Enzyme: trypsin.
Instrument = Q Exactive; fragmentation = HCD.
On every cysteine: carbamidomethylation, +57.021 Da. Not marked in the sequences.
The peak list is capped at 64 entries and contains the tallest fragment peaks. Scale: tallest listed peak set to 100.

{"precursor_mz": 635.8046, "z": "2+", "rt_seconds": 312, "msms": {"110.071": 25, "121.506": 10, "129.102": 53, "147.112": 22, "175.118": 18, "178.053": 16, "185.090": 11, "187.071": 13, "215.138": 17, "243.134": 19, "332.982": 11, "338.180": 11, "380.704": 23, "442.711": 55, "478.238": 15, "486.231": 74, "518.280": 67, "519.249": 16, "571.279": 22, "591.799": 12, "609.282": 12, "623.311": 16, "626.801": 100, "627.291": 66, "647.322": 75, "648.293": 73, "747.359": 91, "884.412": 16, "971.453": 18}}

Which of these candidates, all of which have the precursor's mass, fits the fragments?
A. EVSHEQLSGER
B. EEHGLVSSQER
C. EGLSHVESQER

The peptide is EGLSHVESQER (C).

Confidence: 99%
Assignments: 110.071 = immonium H | 175.118 = y1 | 187.071 = b2 | 338.180 = internal-LSH | 442.711 = y7++ | 486.231 = y8++ | 519.249 = y4 | 571.279 = y10++ | 623.311 = b6 | 626.801 = p-H2O++ | 627.291 = p-NH3++ | 648.293 = y5 | 747.359 = y6 | 884.412 = y7 | 971.453 = y8